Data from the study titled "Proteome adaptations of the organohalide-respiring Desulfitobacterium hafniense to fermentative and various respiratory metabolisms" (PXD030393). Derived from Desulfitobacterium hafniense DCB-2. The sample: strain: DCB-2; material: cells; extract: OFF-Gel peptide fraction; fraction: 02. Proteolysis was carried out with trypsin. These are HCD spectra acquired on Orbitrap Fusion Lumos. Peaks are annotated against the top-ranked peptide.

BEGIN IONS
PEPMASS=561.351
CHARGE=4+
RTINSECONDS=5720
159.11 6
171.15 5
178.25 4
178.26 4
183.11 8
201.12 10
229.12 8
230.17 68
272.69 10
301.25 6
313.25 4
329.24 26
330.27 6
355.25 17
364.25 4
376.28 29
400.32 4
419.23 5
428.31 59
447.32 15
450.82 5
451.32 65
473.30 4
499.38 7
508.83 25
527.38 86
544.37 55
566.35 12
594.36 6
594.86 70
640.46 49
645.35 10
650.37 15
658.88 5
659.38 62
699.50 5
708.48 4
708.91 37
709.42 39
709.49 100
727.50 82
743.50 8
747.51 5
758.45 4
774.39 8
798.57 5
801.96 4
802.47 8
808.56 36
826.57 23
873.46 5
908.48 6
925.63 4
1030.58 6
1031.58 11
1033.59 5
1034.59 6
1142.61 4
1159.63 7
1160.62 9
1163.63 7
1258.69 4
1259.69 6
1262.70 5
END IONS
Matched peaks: 376.28 = y1 +K[+229.1629]; 447.32 = y2 +A; 544.37 = y3 +P; 272.69 = y3^2+; 451.32 = y4^2+ +K[+229.1629]; 508.83 = y5^2+ +D; 566.35 = y6^2+ +D; 594.86 = y7^2+ +G; 659.38 = y8^2+ +E; 708.91 = y9^2+ +V; 758.45 = y10^2+ +V; 801.96 = y11^2+ +S; 329.24 = b1 +[+229.1629]-V; 428.31 = b2 +V; 527.38 = b3 +V; 640.46 = b4 +L; 727.50 = b5 +S; 826.57 = b6 +V; 925.63 = b7 +V; 650.37 = y8-H2O^2+; 709.49 = b5-H2O; 808.56 = b6-H2O; 301.25 = a1; 400.32 = a2; 499.38 = a3; 699.50 = a5; 798.57 = a6; 183.11 = internal-LS-H2O; 201.12 = internal-LS; 229.12 = internal-VE; 473.30 = internal-DK[+229.1629]; 645.35 = internal-GDDK[+229.1629]; 230.17 = intact tag; 709.42 = y9^2+ 13C; 802.47 = y11^2+ 13C
Proposed peptides:
1) [+229.1629]-VVVLSVVEGDDK[+229.1629]PAK[+229.1629] 99%
Molecular formula: C93[13C]12H179N20[15N]3O29; Calculated mass: 2241.3553 Da; Bonds covered: 14 of 14; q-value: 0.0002; Taxon: Desulfitobacterium hafniense; Observed mass: 2241.375 Da